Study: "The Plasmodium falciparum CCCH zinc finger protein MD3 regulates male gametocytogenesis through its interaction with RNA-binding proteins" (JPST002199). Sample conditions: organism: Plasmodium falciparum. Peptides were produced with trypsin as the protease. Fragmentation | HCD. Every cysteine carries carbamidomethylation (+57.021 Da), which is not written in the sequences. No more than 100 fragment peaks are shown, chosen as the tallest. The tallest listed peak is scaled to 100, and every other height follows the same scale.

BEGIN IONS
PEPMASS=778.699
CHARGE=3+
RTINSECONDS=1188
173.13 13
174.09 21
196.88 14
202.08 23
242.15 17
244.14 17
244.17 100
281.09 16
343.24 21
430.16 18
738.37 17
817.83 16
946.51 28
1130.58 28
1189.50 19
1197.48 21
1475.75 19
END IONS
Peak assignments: y2 244.17; y3 343.24; y10 1130.58; y14 1475.75; y14²⁺ 738.37; b2 202.08; b4 430.16; a2 174.09
Best hit: NSNNNDTVGNSSSTEDINKVPK
Conf.: 0.90
Modified residues: none
Chemical formula: C92H152N30O41
Intensity explained: 61%
Cleavages seen: 6 of 21
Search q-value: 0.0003
Neutral mass: 2333.075 Da
Residues whose order the peaks leave open: N1-S2, N5-V8, G9-S12, S13-K19, P21-K22